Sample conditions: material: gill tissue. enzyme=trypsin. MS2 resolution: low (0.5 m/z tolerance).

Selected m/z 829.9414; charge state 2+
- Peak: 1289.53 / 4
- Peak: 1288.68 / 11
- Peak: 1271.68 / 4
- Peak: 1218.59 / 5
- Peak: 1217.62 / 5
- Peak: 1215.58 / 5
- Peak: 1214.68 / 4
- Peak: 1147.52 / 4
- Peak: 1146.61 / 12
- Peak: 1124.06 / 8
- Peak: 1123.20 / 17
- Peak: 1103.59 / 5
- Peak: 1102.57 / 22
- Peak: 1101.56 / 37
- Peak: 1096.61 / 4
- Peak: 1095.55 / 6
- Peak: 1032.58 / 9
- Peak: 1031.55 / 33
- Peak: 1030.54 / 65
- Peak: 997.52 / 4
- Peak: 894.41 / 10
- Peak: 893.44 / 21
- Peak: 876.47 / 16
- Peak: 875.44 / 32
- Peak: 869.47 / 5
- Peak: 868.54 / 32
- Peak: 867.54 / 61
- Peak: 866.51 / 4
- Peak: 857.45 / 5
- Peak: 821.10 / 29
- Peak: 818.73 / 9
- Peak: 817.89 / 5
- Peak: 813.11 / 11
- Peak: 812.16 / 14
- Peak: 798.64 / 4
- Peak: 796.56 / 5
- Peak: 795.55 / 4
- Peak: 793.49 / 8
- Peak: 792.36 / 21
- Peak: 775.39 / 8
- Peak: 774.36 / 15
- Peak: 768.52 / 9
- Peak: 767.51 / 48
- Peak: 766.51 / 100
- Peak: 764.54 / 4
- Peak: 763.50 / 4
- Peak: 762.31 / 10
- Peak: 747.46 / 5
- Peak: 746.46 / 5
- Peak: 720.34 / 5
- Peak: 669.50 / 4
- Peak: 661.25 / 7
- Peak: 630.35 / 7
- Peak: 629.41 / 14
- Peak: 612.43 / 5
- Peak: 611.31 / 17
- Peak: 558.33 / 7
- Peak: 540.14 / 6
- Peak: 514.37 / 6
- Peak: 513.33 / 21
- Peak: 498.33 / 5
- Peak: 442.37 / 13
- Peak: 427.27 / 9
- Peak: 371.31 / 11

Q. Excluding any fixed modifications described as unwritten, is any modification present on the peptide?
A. No modification to report.

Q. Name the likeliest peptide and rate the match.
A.
1. EDLSLAYTPGVAAPVR (confidence 99%)

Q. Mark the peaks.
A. 766.51 is y8, 1030.54 is y10, 867.54 is y9, 767.51 is y8 M+1, 1101.56 is y11, 1031.55 is y10 M+1, 868.54 is y9 M+1, 875.44 is b8-H2O, 821.10 is precursor-H2O²⁺, 1102.57 is y11 M+1, 893.44 is b8, 513.33 is y5, 792.36 is b7, 611.31 is b6-H2O, 876.47 is b8-H2O M+1, 774.36 is b7-H2O, 629.41 is b6, 442.37 is y4, 1146.61 is b11, 371.31 is y3, 1288.68 is b13, 894.41 is b8 M+1, 427.27 is b4-H2O, 793.49 is b7 M+1, 775.39 is b7-H2O M+1, 558.33 is b5, 630.35 is b6 M+1, 514.37 is y5 M+1, 1217.62 is b12, 612.43 is y6, 764.54 is a7, 1214.68 is y12, 1289.53 is b13 M+1, 669.50 is y7, 1147.52 is b11 M+1, 1271.68 is b13-NH3

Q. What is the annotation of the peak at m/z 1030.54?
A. At m/z 1030.54: y10, corresponding to the last 10 residues (YTPGVAAPVR), charge 1+.

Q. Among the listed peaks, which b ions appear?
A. b5, b6, b7, b8, b11, b12 and b13.

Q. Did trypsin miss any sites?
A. No.